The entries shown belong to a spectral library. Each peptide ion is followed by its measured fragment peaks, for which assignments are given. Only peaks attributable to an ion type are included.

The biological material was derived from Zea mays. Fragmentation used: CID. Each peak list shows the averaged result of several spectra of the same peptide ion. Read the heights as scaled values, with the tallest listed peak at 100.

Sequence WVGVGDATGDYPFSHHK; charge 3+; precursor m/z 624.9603
258.1536	21	a2
286.1482	14	b2
343.1690	13	b3
508.2518	8	y4
619.2748	26	p-NH3³⁺
716.3084	36	y13²⁺
752.3728	52	y6
765.8403	13	y14²⁺
766.3441	13	y14²⁺+i
785.3442	15	y15-H2O²⁺
794.3506	100	y15²⁺
843.8858	23	y16²⁺
915.4332	17	y7
958.4124	9	b10
1087.4781	12	y9
1188.5240	9	y10
Confidence: confident

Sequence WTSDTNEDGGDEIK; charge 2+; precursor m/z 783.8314
260.1333	22	a2
288.1297	37	b2
357.1500	9	b3-H2O
375.1605	6	b3
389.2366	12	y3
490.1848	27	b4
504.2582	6	y4
539.2328	8	y10²⁺
561.2815	14	y5
563.2386	7	a5
573.2202	7	b5-H2O
591.2345	29	b5
592.2302	8	b5+i
618.2997	52	y6
631.2509	9	y12-H2O²⁺
631.7526	16	y12-NH3²⁺
640.2548	21	y12²⁺
681.7771	6	y13-H2O²⁺
682.2764	11	y13-NH3²⁺
687.2630	5	b6-H2O
688.2406	9	b6-NH3
690.7822	9	y13²⁺
705.2747	7	b6
733.3253	72	y7
774.8140	53	p-H2O²⁺
775.3080	100	p-NH3²⁺
817.2865	15	b7-NH3
844.3525	9	y8-H2O
862.3684	49	y8
949.3437	9	b8
950.3423	10	b8+i
976.4078	57	y9
989.3330	5	b9-NH3
1077.4573	32	y10
1192.4783	30	y11
1262.4792	5	y12-NH3
1263.4919	5	y12-NH3+i
1279.5135	87	y12
1380.5608	23	y13
Confidence: confident